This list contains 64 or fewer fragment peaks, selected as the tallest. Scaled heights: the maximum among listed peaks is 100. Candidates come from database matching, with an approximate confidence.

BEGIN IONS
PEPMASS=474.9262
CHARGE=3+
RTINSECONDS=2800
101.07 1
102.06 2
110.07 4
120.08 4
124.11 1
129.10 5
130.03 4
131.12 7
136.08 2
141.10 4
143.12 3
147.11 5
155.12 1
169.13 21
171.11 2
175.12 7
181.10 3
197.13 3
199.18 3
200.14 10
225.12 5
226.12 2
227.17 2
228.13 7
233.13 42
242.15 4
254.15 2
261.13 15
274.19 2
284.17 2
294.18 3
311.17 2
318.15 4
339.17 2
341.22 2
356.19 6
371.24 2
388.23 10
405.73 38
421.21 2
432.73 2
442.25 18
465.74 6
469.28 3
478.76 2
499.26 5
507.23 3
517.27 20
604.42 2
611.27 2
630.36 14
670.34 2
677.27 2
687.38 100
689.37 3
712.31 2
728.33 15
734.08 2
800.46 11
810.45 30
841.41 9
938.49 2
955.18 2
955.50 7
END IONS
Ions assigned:
Imm-Q 101.07
Imm-H 110.07
y1-H2O 129.10
y1 147.11
b2-NH3 225.12
b2 242.15
y2 284.17
b3-NH3 339.17
b3 356.19
y7^2 421.21
b4 469.28
y4 499.26
y6 728.33
y7 841.41
Best candidate: LQNILINDNTHK, 0.90
Mods: none
Monoisotopic mass: 1421.7627 Da
Explained intensity: 13%
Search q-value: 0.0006
Stretches of unproven order: L1-Q2, N7-D8, N9-T10
Probably co-isolated: M(ox)LGIENVR, 2+, precursor 474.25. Ions: y1 175.12, b2 261.13, y2 274.19, b3 318.15, y3 388.23, y4 517.27, y5 630.36, y6 687.38, y7 800.46

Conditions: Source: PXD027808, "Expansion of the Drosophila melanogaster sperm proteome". Organism of origin: Drosophila melanogaster. Sample details: strain: w1118; material: sperm from seminal vesicles; time: 7 days old; medium: cornmeal medium. Protease used: trypsin. Spectra from Q Exactive.